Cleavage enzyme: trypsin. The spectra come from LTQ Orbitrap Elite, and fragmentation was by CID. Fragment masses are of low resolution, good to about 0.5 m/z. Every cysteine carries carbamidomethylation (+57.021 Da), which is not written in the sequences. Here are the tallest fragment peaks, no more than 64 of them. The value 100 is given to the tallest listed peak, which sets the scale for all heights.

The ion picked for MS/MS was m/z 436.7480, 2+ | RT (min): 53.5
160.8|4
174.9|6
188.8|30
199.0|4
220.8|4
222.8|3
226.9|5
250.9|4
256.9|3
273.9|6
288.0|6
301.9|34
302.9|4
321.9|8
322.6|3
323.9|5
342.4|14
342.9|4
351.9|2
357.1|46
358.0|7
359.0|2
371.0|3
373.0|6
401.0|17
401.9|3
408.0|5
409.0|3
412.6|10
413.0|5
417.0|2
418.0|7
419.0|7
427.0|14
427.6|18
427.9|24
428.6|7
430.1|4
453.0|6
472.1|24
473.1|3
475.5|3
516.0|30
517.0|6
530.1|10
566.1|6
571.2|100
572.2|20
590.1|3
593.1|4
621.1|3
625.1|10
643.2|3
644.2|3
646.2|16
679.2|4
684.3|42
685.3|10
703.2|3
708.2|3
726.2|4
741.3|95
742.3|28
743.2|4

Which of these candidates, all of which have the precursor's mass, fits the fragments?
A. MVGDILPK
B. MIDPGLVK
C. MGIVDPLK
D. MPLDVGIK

MGIVDPLK, labeled C. Matched b and y ions: 7 for A, 5 for B, 12 for C and 6 for D.

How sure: almost certain
Fragment matches: 357.1 (y3) | 472.1 (y4) | 571.2 (y5) | 684.3 (y6) | 342.4 (y6^2+) | 741.3 (y7) | 188.8 (b2) | 301.9 (b3) | 401.0 (b4) | 516.0 (b5) | 726.2 (b7) | 708.2 (b7-H2O) | 427.6 (parent-H2O^2+) | 358.0 (y3 M+1) | 401.9 (b4 M+1) | 473.1 (y4 M+1) | 517.0 (b5 M+1) | 572.2 (y5 M+1) | 685.3 (y6 M+1) | 742.3 (y7 M+1)